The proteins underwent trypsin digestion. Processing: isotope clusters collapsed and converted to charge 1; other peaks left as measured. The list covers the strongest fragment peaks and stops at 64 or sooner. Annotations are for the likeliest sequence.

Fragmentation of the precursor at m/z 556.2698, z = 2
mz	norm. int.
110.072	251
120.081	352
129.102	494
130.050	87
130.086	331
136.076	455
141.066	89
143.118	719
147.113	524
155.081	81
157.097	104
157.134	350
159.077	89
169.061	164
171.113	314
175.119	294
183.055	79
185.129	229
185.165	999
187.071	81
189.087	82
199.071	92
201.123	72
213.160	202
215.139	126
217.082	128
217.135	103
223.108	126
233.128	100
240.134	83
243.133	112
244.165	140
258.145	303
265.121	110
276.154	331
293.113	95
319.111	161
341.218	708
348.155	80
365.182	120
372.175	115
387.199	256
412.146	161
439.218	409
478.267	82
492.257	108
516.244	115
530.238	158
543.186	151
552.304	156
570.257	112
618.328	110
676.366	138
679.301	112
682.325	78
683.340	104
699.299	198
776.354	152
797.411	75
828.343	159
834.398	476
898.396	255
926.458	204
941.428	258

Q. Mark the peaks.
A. 147.113 = y1 +K, 276.154 = y2 +E, 439.218 = y3 +Y, 570.257 = y4 +M, 699.299 = y5 +E, 828.343 = y6 +E, 941.428 = y7 +L, 171.113 = b2 +AV, 129.102 = y1-18, 130.086 = y1-17, 258.145 = y2-18, 143.118 = a2, 372.175 = internal LEE, 136.076 = imm(Y)

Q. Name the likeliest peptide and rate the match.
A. {"AVLEEMYEK": "high, 99%"}

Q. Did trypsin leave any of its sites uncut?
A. No, none.

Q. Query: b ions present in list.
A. b2.